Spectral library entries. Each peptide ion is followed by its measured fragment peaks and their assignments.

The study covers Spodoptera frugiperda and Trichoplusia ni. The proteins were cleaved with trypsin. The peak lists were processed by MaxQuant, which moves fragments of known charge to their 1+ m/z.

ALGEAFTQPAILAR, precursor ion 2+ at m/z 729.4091
[
120.0809=399 (immonium F);
157.1338=2450 (a2+);
175.1193=703 (y1+);
185.1285=1582 (b2+);
187.0713=1123 (int GE);
191.1174=254 (int AF-CO);
201.0879=518 (int EA);
219.1116=310 (int AF);
230.1134=329 (int TQ);
242.1504=1337 (b3+);
246.1549=339 (y2+);
258.1087=2477 (int GEA);
282.1805=361 (int PAI);
300.1548=482 (int LGE);
326.1722=390;
329.1453=744;
343.1964=724 (a4+);
353.1807=283 (b4-H2O+);
359.2404=1023 (y3+);
371.1931=1115 (b4+);
377.1813=375 (int FTQ);
397.2100=418;
414.2336=445 (a5+);
442.2281=435 (b5+);
473.2357=387;
544.2776=302;
561.3029=276;
623.3861=470 (y6-NH3+);
640.4151=10000 (y6+);
750.4666=282;
751.4500=573 (y7-NH3+);
768.4738=3782 (y7+);
869.5211=9780 (y8+);
999.5721=342 (y9-NH3+);
1016.5896=9067 (y9+);
1070.6097=392 (y10-NH3+);
1087.6271=7812 (y10+);
1216.6707=563 (y11+);
1217.6576=386;
1273.6913=5220 (y12+)
]
Conf.: 99%

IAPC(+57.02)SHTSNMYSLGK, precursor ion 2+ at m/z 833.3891
[
129.1018=461 (y1-H2O+);
131.7766=243;
142.2572=248;
147.1124=507 (y1+);
157.1337=528 (a2+);
175.1190=301;
204.1331=1554 (y2+);
215.7939=337;
219.7812=288;
230.0958=414 (int PC(+57.02)-CO);
249.5428=312;
258.0912=996 (int PC(+57.02));
291.1649=1340;
317.2163=605 (y3+);
355.0692=615;
404.2506=1331 (y4+);
477.2273=595;
478.2317=615;
562.5626=378;
574.2076=454;
692.7979=571 (y12++);
718.3790=492;
732.8189=520 (y13-NH3++);
776.8408=706 (y14++);
815.3599=564;
1000.4771=1374 (y9+);
1137.5083=466;
1138.4851=392;
1224.5682=642 (y11+);
1278.5021=551;
1481.6500=10000 (y13+)
]
Conf.: 99%

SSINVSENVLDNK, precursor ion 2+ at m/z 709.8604
[
129.1026=1080 (y1-H2O+);
147.0767=525 (a2+);
147.1131=571 (y1+);
173.1283=334;
175.0715=771 (b2+);
186.1240=1046 (int NV-CO);
214.1190=833 (int NV);
228.1343=1625 (int IN);
244.1301=359 (y2-NH3+);
260.1970=411;
261.1559=1935 (y2+);
270.1449=2257 (b3-H2O+);
288.1555=613 (b3+);
315.1660=464 (int SIN);
331.1255=674 (int SEN);
357.1766=533;
376.1831=2008 (y3+);
384.1896=338 (b4-H2O+);
385.1722=371 (b4-NH3+);
402.1983=2164 (b4+);
430.1935=1098 (int NVSE);
456.2467=582 (int ENVL);
484.2412=454 (b5-NH3+);
489.2674=2434 (y4+);
501.2675=989 (b5+);
588.3330=853 (y5+);
626.2822=343;
643.3037=418;
658.3099=345;
702.3807=1556 (y6+);
831.4222=1536 (y7+);
901.4383=414;
918.4533=10000 (y8+);
1017.5231=3145 (y9+);
1114.5363=1165 (y10-NH3+);
1131.5637=4812 (y10+);
1142.5267=335;
1160.4921=453;
1177.5476=379;
1291.5872=614
]
Conf.: 99%